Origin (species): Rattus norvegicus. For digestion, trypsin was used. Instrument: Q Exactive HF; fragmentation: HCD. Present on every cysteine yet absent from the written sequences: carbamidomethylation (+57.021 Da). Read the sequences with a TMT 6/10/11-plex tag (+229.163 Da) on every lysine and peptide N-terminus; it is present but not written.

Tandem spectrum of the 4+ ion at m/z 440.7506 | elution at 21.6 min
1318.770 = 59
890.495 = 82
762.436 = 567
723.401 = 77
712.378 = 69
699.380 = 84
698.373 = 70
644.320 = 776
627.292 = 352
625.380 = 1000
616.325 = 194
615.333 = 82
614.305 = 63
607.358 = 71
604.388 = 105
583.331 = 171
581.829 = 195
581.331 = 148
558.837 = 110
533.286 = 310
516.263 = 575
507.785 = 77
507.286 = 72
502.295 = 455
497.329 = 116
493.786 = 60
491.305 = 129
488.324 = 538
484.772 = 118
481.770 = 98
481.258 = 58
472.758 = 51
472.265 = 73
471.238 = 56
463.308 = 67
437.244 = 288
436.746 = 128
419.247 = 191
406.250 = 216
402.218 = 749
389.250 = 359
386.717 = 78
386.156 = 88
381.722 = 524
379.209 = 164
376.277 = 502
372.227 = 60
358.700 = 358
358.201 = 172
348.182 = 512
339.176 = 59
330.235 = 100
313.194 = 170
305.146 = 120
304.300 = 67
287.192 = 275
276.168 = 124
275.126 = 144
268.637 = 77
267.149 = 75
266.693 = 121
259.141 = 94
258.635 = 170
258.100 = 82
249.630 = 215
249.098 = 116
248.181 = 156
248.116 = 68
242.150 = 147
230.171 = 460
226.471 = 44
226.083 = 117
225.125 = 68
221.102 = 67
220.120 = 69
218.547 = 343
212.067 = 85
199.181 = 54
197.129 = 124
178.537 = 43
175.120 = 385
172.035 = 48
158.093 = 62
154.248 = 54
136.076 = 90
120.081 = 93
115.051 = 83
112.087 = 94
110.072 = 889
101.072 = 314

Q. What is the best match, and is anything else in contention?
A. {"GDNQILQHHVLTR": "confident"}

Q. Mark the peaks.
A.
* 175.120 = y1 +R
* 276.168 = y2 +T
* 389.250 = y3 +L
* 488.324 = y4 +V
* 625.380 = y5 +H
* 313.194 = y5^2
* 762.436 = y6 +H
* 381.722 = y6^2
* 890.495 = y7 +Q
* 502.295 = y8^2 +L
* 558.837 = y9^2 +I
* 287.192 = b1 +G
* 402.218 = b2 +D
* 516.263 = b3 +N
* 644.320 = b4 +Q
* 158.093 = y1-NH3
* 259.141 = y2-NH3
* 372.227 = y3-NH3
* 436.746 = y7-H2O^2
* 437.244 = y7-NH3^2
* 493.786 = y8-NH3^2
* 627.292 = b4-NH3
* 616.325 = a4
* 242.150 = int QI
* 275.126 = int HH
* 379.209 = int LQH
* 101.072 = Q immonium
* 110.072 = H immonium
* 112.087 = R-NH3 immonium
* 230.171 = intact tag

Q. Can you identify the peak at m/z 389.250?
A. The ion y3 accounts for m/z 389.250: the last 3 residues (LTR), charge 1+.

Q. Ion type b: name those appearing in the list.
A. b1, b2, b3 and b4.